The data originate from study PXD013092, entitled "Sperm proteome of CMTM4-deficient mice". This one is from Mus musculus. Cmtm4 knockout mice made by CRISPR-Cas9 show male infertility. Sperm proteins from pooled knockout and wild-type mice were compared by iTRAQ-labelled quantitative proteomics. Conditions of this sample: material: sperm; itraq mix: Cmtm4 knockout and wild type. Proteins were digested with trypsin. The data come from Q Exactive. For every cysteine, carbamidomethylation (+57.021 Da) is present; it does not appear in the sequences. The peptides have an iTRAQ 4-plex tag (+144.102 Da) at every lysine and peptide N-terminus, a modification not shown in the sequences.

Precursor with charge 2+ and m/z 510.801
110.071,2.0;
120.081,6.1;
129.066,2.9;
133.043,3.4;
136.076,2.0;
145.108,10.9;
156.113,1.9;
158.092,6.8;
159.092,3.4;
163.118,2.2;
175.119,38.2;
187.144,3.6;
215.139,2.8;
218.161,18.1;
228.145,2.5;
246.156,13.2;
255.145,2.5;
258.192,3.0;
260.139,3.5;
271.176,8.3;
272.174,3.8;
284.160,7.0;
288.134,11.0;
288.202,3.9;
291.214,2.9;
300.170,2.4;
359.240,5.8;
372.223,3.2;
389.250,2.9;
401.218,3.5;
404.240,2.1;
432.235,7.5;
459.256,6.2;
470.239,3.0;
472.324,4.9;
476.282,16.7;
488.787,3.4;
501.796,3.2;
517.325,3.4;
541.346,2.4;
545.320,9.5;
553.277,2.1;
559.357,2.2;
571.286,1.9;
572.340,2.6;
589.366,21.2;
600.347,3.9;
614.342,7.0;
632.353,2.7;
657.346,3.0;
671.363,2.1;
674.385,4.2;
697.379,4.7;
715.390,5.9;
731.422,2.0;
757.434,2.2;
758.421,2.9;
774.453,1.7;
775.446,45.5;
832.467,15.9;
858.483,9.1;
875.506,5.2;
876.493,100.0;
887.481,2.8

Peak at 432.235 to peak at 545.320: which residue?
The observed gap, 113.085, agrees with the residue mass of leucine or isoleucine (L/I), 113.084.

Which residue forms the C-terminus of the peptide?
R (arginine).

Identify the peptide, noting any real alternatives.
#1 TWLSTIR, probability 99%

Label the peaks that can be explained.
  175.119 y1
  288.202 y2
  389.250 y3
  476.282 y4
  589.366 y5
  775.446 y6
  246.156 b1
  432.235 b2
  545.320 b3
  632.353 b4
  158.092 y1-NH3
  271.176 y2-NH3
  372.223 y3-NH3
  459.256 y4-NH3
  572.340 y5-NH3
  757.434 y6-H2O
  758.421 y6-NH3
  614.342 b4-H2O
  715.390 b5-H2O
  218.161 a1
  404.240 a2
  517.325 a3
  501.796 precursor-H2O++
  187.144 internal-TI-CO
  215.139 internal-TI
  272.174 internal-WL-CO
  300.170 internal-WL
  159.092 immonium W
  145.108 cleaved tag

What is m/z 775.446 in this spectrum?
Peak m/z 775.446 -> y6: the last 6 residues (WLSTIR), charge 1+.

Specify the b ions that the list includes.
b1, b2, b3 and b4.